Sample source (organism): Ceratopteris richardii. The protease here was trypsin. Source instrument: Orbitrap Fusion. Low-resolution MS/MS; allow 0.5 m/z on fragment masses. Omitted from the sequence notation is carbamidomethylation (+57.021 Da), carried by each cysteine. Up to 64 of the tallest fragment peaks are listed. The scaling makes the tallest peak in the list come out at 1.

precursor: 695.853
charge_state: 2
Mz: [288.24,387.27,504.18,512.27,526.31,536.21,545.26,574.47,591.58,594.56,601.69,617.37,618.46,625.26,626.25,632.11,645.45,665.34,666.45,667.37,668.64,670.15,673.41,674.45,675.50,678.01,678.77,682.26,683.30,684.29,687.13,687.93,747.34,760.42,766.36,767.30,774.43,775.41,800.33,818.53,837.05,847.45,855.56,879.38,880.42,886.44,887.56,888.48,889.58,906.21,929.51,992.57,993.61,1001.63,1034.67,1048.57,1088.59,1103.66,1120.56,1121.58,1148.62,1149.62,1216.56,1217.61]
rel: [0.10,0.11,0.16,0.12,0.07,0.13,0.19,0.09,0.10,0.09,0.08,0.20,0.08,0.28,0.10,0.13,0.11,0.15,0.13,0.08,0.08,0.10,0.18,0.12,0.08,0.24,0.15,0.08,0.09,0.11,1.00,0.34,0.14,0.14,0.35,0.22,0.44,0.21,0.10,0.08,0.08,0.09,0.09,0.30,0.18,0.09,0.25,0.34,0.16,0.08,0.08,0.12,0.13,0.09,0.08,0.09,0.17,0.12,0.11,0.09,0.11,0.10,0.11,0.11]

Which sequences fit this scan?
GGGVQLLTETMER, 0.99

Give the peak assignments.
{"b6": 512.27, "y4": 536.21, "b7": 625.26, "b7 iso1": 626.25, "y5": 665.34, "p-H2O 2+": 687.13, "y6": 766.36, "y6 iso1": 767.30, "b9": 855.56, "y7": 879.38, "y7 iso1": 880.42, "y8": 992.57, "y9": 1120.56, "y9 iso1": 1121.58, "b12": 1216.56}

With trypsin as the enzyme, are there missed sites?
None.

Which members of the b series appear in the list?
b6, b7, b9 and b12.

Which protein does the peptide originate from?
2-carboxy-D-arabinitol-1-phosphatase (KP509_29G049100, A0A8T2R800), residues 72 to 84.

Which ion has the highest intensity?
m/z 687.13 is due to p-H2O 2+, that is, the whole peptide after loss of water.